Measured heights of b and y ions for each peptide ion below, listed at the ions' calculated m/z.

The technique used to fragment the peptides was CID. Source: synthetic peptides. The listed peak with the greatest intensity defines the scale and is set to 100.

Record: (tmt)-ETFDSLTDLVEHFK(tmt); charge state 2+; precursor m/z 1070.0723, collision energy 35
359.213 14 b1+
376.276 52 y1+
460.260 5 b2+
523.344 30 y2+
607.329 4 b3+
660.403 41 y3+
665.882 2 y9++
709.398 5 y10++
722.356 93 b4+
789.446 36 y4+
809.388 14 b5+
840.446 9 y12++
882.438 9 b13++
888.514 46 y5+
890.970 18 y13++
922.472 38 b6+
1001.598 100 y6+
1023.520 30 b7+
1116.625 27 y7+
1138.547 57 b8+
1217.673 25 y8+
1251.631 25 b9+
1330.757 11 y9+
1350.699 23 b10+
1417.789 62 y10+
1479.742 29 b11+
1532.816 9 y11+
1616.801 14 b12+
1679.884 7 y12+
1763.869 16 b13+
1780.932 11 y13+

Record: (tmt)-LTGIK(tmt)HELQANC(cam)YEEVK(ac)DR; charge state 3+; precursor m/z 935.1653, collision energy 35
343.254 16 b1+
344.685 3 y5++
444.302 8 b2+
460.251 8 y3+
486.336 20 b5++
490.738 6 y7++
501.323 20 b3+
554.866 25 b6++
559.320 24 y4+
570.753 4 y8++
614.407 15 b4+
619.387 84 b7++
627.775 3 y9++
663.293 7 y10++
675.929 35 b8++
688.362 26 y5+
727.322 22 y11++
739.958 100 b9++
775.477 51 b10++
783.865 10 y12++
817.405 23 y6+
832.498 56 b11++
848.386 8 y13++
912.514 34 b12++
916.915 8 y14++
971.665 18 b5+
980.468 28 y7+
994.045 9 b13++
1058.567 35 b14++
1095.544 23 y15++
1108.724 11 b6+
1123.088 64 b15++
1140.499 22 y8+
1152.086 8 y16++
1172.622 32 b16++
1180.597 27 y17++
1231.121 22 y18++
1237.767 19 b7+
1254.542 31 y9+
1257.675 12 b17++
1315.188 52 b18++
1325.579 94 y10+
1350.851 6 b8+
1453.638 17 y11+
1478.910 3 b9+
1549.947 3 b10+
1566.722 17 y12+
1663.990 1 b11+
1695.764 11 y13+
1832.823 5 y14+

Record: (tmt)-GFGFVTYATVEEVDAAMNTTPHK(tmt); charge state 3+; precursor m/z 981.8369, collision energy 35
305.697 3 y3++
376.276 27 y1+
406.745 3 y5++
434.260 3 b2+
463.766 6 y6++
491.282 4 b3+
513.335 18 y2+
529.287 5 y7++
564.805 6 y8++
600.324 13 y9++
610.387 100 y3+
638.350 13 b4+
657.837 6 y10++
707.372 4 y11++
711.435 16 y4+
737.418 26 b5+
771.893 3 y12++
812.483 22 y5+
836.414 3 y13++
838.466 25 b6+
885.948 4 y14++
926.526 39 y6+
936.472 7 y15++
971.991 4 y16++
1001.529 23 b7+
1057.566 35 y7+
1072.567 36 b8+
1104.046 3 y18++
1128.603 20 y8+
1153.580 4 y19++
1173.614 18 b9+
1199.640 8 y9+
1255.625 7 y21++
1272.683 30 b10+
1284.618 19 b22++
1314.667 21 y10+
1329.160 1 y22++
1401.725 9 b11+
1413.736 3 y11+
1530.768 6 b12+
1542.778 2 y12+
1629.836 8 b13+
1671.821 4 y13+
1744.863 13 b14+
1815.900 5 b15+
1886.937 6 b16+

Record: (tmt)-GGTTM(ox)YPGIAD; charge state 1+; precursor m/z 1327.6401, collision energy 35
445.261 7 b3+
472.240 7 y5+
546.308 27 b4+
635.304 4 y6+
693.344 37 b5+
856.407 100 b6+
953.460 3 b7+
1010.481 19 b8+
1041.456 3 y10+
1123.566 89 b9+
1194.603 87 b10+

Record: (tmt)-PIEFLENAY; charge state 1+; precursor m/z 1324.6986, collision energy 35
440.307 5 b2+
569.350 12 b3+
716.418 16 b4+
829.502 19 b5+
885.399 4 y7+
958.545 31 b6+
1072.588 38 b7+
1143.625 100 b8+

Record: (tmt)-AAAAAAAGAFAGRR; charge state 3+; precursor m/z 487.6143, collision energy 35
175.119 24 y1+
230.143 14 y4++
301.207 6 b1+
303.677 8 y5++
331.220 3 y2+
339.196 7 y6++
367.706 13 y7++
372.244 5 b2+
388.242 15 y3+
403.225 13 y8++
438.744 4 y9++
443.282 16 b3+
459.279 25 y4+
474.262 15 y10++
509.781 3 y11++
514.319 32 b4+
545.299 10 y12++
580.818 26 y13++
585.356 74 b5+
606.347 17 y5+
643.862 100 b13++
656.393 50 b6+
677.384 5 y6+
727.430 13 b7+
734.406 9 y7+
784.451 11 b8+
805.443 4 y8+
855.489 13 b9+
1002.557 2 b10+
1073.594 2 b11+
1130.616 2 b12+